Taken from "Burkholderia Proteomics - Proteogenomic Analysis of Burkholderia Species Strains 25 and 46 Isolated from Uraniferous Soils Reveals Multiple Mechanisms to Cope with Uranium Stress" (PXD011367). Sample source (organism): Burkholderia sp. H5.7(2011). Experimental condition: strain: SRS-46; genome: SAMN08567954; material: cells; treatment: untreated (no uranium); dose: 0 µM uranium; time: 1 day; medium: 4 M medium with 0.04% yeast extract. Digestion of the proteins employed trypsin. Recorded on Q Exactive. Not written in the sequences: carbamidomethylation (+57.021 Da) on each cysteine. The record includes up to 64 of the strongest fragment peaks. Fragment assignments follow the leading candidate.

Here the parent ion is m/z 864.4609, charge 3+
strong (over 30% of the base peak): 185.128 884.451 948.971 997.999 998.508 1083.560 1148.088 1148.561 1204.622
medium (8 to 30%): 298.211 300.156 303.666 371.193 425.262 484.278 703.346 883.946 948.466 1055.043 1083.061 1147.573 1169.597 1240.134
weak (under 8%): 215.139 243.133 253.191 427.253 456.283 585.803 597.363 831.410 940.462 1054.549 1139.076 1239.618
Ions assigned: none
Peptide: unknown
Precursor neutral mass: 2590.361 Da